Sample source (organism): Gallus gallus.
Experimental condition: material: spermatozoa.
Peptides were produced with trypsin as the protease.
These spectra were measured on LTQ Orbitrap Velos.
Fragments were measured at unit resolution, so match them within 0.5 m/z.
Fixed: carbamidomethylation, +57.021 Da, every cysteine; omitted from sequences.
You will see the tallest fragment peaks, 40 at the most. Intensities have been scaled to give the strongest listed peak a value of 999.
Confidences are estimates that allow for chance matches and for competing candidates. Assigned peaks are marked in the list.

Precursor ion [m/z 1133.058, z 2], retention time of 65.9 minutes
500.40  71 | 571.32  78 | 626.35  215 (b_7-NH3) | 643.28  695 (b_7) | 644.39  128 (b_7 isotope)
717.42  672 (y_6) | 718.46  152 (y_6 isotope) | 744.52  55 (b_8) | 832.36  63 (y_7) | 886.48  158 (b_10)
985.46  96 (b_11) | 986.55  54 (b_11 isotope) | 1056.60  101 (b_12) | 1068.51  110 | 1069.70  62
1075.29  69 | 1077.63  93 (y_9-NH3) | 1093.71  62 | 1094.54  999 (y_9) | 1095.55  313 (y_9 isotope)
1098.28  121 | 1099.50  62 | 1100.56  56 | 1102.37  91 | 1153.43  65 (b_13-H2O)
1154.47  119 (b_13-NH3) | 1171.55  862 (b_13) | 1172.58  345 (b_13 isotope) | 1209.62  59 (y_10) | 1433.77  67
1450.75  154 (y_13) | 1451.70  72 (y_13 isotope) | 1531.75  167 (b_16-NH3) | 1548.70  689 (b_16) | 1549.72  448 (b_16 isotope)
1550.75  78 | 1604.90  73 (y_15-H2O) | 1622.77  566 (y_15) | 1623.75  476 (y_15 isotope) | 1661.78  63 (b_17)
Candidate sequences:
  RGTGGVDTAAVADVYDISNLDR - 90%
Matched intensity: 90%
Bonds covered: 10 of 21
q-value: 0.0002
From protein: Creatine kinase S-type, mitochondrial (CKMT2, P11009)
Position in protein: 354-375
Neutral mass: 2264.101 Da
Residues the ladder does not order: R1-D7, V14-Y15, S18-R22